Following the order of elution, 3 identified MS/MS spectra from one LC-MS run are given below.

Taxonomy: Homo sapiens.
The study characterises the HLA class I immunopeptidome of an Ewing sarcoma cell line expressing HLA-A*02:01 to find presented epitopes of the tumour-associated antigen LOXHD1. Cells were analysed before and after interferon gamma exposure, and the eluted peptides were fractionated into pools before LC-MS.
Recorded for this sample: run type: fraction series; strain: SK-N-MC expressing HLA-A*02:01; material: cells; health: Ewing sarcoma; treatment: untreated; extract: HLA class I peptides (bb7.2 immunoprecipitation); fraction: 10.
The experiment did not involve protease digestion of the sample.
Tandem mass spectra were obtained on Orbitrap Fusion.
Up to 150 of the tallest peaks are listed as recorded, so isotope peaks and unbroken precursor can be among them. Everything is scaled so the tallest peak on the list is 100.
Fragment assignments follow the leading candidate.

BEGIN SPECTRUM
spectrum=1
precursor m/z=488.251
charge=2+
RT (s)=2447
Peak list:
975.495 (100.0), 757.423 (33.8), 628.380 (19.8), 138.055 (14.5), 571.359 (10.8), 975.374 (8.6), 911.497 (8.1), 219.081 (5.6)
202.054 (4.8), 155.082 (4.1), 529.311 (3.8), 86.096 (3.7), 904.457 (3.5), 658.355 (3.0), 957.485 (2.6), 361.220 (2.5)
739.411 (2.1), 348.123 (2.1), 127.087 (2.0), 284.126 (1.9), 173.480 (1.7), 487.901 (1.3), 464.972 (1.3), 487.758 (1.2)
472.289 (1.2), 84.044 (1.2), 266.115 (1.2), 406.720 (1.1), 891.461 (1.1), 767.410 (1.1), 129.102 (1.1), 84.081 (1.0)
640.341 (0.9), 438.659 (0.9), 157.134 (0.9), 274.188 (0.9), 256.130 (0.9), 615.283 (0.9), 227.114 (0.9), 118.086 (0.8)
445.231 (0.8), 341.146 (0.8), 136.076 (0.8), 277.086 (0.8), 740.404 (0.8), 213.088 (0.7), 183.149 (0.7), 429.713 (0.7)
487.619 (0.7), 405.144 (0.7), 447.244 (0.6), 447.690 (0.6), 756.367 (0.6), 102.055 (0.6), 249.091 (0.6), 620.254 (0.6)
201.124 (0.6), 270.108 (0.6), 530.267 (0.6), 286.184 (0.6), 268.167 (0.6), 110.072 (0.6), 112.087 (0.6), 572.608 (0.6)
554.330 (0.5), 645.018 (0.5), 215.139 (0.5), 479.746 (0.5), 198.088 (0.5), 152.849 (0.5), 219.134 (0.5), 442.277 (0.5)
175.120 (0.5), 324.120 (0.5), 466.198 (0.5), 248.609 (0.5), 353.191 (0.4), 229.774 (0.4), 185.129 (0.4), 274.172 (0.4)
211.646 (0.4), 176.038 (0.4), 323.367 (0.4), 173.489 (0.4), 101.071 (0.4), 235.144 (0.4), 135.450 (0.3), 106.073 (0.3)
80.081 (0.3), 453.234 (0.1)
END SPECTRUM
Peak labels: [(118.086, "y1"), (274.188, "y2"), (361.220, "y3"), (571.359, "y5"), (286.184, "y5^2+"), (628.380, "y6"), (757.423, "y7"), (904.457, "y8"), (219.081, "b2"), (348.123, "b3"), (405.144, "b4"), (615.283, "b6"), (429.713, "b8^2+"), (554.330, "y5-NH3"), (739.411, "y7-H2O"), (740.404, "y7-NH3"), (155.082, "b2-CH4SO"), (284.126, "b3-CH4SO"), (341.146, "b4-CH4SO"), (975.495, "precursor"), (268.167, "GPL internal"), (84.044, "immonium E-H2O"), (86.096, "immonium L/I"), (102.055, "immonium E"), (112.087, "immonium R-NH3")]
Peptide: AM[Oxidation]EGPLSRV - secure
Bond coverage: 7 of 8
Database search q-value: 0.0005
Protein match: Lethal(2) giant larvae protein homolog 1 (LLGL1, Q15334)
Location: 645-653

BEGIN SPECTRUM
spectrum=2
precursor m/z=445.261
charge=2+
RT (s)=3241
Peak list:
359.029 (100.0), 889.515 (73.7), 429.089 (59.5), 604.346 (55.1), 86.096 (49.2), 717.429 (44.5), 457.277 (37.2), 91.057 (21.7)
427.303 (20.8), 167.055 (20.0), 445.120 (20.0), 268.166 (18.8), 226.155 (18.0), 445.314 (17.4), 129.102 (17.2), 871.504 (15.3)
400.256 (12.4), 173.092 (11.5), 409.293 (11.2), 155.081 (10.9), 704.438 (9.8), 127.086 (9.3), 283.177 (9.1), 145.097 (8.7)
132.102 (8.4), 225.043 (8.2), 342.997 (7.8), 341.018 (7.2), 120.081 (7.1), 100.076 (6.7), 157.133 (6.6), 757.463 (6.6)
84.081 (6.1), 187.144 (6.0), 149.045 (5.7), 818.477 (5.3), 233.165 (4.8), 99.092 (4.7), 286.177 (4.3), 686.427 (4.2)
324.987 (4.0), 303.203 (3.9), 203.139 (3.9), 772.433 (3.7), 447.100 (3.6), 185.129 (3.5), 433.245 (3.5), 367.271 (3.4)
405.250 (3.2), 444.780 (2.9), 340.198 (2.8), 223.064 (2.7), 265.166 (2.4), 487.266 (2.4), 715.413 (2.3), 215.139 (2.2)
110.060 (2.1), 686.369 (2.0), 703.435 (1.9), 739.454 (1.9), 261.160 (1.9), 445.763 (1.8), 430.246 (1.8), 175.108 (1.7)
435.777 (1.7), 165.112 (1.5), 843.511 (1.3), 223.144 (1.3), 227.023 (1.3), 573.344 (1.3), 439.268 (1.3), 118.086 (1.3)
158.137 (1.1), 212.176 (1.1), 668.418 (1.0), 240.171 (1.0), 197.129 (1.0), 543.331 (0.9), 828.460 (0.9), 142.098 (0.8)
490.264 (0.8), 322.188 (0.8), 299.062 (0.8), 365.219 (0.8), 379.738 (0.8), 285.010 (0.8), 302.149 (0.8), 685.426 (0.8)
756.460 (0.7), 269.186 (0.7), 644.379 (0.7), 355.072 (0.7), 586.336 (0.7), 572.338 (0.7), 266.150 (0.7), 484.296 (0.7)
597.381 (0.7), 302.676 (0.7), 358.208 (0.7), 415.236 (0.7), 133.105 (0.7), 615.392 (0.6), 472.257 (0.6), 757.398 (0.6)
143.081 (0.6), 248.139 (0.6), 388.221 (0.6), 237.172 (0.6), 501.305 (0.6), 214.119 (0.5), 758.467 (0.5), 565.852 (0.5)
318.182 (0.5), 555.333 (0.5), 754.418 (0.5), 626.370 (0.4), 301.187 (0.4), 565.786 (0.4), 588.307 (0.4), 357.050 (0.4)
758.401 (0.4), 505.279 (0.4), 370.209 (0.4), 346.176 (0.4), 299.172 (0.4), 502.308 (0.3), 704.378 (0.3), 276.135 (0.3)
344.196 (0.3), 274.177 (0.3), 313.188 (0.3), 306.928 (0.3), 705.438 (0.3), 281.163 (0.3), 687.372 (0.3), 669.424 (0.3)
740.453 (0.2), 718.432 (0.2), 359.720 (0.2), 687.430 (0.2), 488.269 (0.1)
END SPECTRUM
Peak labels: [(118.086, "y1"), (175.108, "y2"), (303.203, "y3"), (400.256, "y4"), (457.277, "y5"), (604.346, "y6"), (302.676, "y6^2+"), (717.429, "y7"), (818.477, "y8"), (173.092, "b2"), (286.177, "b3"), (433.245, "b4"), (490.264, "b5"), (715.413, "b7"), (358.208, "b7^2+"), (772.433, "b8"), (100.076, "y1-H2O"), (155.081, "b2-H2O"), (268.166, "b3-H2O"), (415.236, "b4-H2O"), (472.257, "b5-H2O"), (754.418, "b8-H2O"), (145.097, "a2"), (405.250, "a4"), (889.515, "precursor"), (283.177, "GPK internal"), (302.149, "FGP internal"), (318.182, "LFG internal"), (340.198, "GPKG internal"), (430.246, "FGPK internal"), (84.081, "immonium K-NH3"), (86.096, "immonium L/I"), (120.081, "immonium F"), (718.432, "y7 isotope")]
Peptide: ATLFGPKGV - secure
Bond coverage: 8 of 8
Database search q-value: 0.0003
Protein match: Cysteine-rich protein 2 (CRIP2, P52943)
Location: 59-67
Another precursor seems to contribute: ALSKTIAAL/2 at m/z 444.28, with y1 132.102, b2 185.129, y2 203.139, y3 274.177, b5 501.305, b7 685.426, y7 703.435, b8 756.460

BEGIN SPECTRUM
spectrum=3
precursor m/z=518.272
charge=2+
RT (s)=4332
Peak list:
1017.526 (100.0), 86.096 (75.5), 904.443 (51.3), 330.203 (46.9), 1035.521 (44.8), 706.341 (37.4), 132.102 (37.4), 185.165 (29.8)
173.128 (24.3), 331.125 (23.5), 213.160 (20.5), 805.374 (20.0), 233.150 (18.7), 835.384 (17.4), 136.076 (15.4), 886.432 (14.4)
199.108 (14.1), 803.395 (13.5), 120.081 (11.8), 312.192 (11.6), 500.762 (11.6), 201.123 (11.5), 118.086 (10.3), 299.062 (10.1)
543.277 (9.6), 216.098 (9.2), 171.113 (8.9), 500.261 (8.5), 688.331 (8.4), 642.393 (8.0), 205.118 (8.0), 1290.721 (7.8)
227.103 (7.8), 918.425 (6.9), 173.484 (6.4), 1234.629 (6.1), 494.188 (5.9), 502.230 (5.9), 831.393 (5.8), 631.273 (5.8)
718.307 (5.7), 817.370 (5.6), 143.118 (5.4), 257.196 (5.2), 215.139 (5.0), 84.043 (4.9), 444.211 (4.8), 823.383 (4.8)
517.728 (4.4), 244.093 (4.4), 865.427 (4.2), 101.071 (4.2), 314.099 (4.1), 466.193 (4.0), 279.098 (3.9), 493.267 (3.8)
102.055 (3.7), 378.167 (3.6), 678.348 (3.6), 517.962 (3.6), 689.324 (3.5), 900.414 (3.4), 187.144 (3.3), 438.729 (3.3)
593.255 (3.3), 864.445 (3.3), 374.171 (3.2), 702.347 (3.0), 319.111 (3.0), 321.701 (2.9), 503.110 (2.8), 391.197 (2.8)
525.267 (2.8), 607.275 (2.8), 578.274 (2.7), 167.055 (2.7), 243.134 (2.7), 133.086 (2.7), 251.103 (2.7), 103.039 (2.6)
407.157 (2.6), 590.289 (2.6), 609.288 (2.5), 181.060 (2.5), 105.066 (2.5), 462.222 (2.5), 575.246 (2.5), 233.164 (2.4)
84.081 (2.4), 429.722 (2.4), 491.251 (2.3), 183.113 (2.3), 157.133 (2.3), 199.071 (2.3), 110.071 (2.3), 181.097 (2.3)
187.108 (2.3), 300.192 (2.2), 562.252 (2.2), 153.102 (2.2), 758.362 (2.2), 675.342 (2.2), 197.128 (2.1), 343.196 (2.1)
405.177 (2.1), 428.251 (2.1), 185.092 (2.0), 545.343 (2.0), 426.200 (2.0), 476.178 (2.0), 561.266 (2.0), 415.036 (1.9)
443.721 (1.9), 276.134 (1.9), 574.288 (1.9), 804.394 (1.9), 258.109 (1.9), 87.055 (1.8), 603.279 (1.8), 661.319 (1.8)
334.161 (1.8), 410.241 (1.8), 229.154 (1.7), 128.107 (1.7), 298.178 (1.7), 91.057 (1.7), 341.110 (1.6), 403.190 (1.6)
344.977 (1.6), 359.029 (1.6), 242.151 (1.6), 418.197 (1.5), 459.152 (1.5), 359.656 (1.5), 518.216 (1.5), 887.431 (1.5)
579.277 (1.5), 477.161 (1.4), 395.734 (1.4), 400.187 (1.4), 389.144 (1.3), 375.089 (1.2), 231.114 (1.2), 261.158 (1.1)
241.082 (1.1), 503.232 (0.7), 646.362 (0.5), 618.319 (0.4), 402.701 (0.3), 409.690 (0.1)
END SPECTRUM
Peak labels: [(132.102, "y1"), (233.150, "y2"), (330.203, "y3"), (493.267, "y4"), (823.383, "y7"), (213.160, "b2"), (300.192, "b3"), (428.251, "b4"), (543.277, "b5"), (706.341, "b6"), (803.395, "b7"), (904.443, "b8"), (215.139, "y2-H2O"), (312.192, "y3-H2O"), (805.374, "y7-H2O"), (410.241, "b4-H2O"), (525.267, "b5-H2O"), (688.331, "b6-H2O"), (886.432, "b8-H2O"), (185.165, "a2"), (678.348, "a6"), (171.113, "PT-CO internal"), (173.128, "LS-CO internal"), (181.097, "PT-H2O internal"), (183.113, "LS-H2O internal"), (199.108, "PT internal"), (201.123, "LS internal"), (216.098, "SQ internal"), (244.093, "QD internal"), (251.103, "DY-CO internal"), (279.098, "DY internal"), (331.125, "SQD internal"), (407.157, "QDY internal"), (444.211, "LSQD internal"), (494.188, "SQDY internal"), (84.043, "immonium Q-NH3"), (86.096, "immonium L/I"), (101.071, "immonium Q"), (136.076, "immonium Y"), (804.394, "b7 isotope"), (887.431, "b8-H2O isotope")]
Peptide: VLSQDYPTL - secure
Bond coverage: 7 of 8
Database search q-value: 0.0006
Protein match: Nucleolar GTP-binding protein 2 (GNL2, Q13823)
Location: 271-279